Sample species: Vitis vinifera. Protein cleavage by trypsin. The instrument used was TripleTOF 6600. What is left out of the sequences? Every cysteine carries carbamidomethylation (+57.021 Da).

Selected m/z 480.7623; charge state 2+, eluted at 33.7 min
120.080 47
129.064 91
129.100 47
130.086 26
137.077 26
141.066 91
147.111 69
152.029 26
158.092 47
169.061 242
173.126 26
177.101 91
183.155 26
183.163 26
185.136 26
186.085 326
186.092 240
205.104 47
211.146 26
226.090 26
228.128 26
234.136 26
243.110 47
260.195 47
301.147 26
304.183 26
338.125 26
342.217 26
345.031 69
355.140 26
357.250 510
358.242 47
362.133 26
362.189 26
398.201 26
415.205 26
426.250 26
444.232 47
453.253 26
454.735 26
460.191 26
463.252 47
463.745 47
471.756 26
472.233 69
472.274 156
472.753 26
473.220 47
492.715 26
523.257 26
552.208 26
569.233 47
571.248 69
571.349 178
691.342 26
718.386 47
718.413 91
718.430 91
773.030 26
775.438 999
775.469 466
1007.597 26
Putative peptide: GQGFVDPLK
Probability: 99%
Modifications: none | Formula: C44H69N11O13 | Calculated mass: 959.5076 Da | Mass error: +2.5 ppm | Neutral mass: 959.510 Da | Residues whose order the peaks leave open: G1-Q2
Fragment annotation: 120.080 -> immonium F, 129.100 -> y1-H2O, 130.086 -> y1-NH3, 147.111 -> y1, 158.092 -> a2, 169.061 -> b2-NH3, 186.085 -> b2, 211.146 -> internal PL, 226.090 -> b3-NH3, 228.128 -> y4-NH3(2+), 243.110 -> b3, 260.195 -> y2, 357.250 -> y3, 471.756 -> prec-H2O(2+), 472.233 -> prec-NH3(2+), 472.274 -> y4, 571.349 -> y5, 718.413 -> y6, 775.438 -> y7